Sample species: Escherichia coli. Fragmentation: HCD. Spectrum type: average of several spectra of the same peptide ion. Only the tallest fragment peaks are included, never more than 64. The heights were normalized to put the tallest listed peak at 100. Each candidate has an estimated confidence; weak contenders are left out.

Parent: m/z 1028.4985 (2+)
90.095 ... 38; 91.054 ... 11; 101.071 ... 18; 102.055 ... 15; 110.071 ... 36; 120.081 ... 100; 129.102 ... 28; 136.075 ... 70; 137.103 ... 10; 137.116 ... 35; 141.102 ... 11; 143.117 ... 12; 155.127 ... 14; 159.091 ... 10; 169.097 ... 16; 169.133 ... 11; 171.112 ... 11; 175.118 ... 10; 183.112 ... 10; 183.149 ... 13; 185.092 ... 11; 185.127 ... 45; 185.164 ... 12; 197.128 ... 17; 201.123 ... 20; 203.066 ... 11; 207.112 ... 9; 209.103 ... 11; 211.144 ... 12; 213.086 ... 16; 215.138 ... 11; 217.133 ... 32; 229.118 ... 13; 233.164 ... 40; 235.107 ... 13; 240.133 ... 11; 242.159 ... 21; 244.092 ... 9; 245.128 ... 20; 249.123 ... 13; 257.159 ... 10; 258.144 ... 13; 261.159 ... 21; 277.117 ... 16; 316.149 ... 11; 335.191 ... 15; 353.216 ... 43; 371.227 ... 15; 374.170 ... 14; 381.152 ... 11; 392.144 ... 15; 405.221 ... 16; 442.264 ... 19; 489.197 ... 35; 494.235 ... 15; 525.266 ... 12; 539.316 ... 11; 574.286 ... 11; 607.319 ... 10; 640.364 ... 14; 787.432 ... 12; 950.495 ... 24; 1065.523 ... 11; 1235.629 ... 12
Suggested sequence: LFETSENGLDYFTSVPAR[+10.0083] [confident]
Chemical formula: C86[13C]6H136N18[15N]4O31; Calculated monoisotopic mass: 2054.9825 Da; Matched intensity: 34%; Backbone bonds with an ion: 9 of 17
Interpreted peaks:
- imm F, 120.081
- imm Y, 136.075
- y1, 185.127
- y3, 353.216
- a2, 233.164
- y8, 950.495
- b2, 261.159
- imm E, 102.055
- y6, 640.364
- y7, 787.432
- y11, 1235.629
- y9, 1065.523
- y5, 539.316